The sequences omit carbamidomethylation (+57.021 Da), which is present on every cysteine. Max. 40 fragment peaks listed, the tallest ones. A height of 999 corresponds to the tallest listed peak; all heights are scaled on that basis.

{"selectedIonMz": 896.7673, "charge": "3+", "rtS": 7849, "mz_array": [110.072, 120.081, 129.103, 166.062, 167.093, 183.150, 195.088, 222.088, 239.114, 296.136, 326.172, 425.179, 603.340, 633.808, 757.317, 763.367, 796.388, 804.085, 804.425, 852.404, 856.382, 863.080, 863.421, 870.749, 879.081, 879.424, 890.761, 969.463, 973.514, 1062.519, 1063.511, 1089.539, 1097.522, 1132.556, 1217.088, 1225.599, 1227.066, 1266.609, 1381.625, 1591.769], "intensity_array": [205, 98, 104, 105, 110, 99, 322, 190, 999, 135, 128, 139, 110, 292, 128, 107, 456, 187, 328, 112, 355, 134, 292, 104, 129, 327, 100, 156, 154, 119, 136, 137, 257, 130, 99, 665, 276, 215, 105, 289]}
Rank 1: THGESSTGVLQPLDGFGELCHRYK - 0.99
Calculated mass: 2687.2762 Da
Precursor mass error: +1.4 ppm
Matched intensity: 73%
From protein: Alanine--glyoxylate aminotransferase (AGXT, P21549)
Location: 154-177
Species: Homo sapiens
Observed mass: 2687.280 Da
Residues whose order the peaks leave open: S5-G8, P12-L13, G15-F16, G17-L19, H21-K24
Assignments: b2 = 239.11; y22++ = 1225.60; y13++ = 796.39; b9 = 856.38; int(HG) = 195.09; y10++ = 633.81; y23+++ 13C = 863.42; y13 = 1591.77; b11 = 1097.52; y10 = 1266.61; immonium H = 110.07; b10 = 969.46; b4 = 425.18; b3 = 296.14; y23+++ = 863.08; y20++ = 1132.56; b8 = 757.32; int(PLD) = 326.17; y8 = 1062.52; int(HG-CO) = 167.09; y4 = 603.34; y5 = 763.37; y11 = 1381.63; y1-H2O = 129.10; p-H2O+++ = 890.76; y22-NH3++ = 1217.09; immonium F = 120.08

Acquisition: The sample was sourced from Homo sapiens. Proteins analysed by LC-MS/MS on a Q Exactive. Recorded for this sample: method: Q Exactive, LC-MS/MS. Note that fragmentation was by HCD.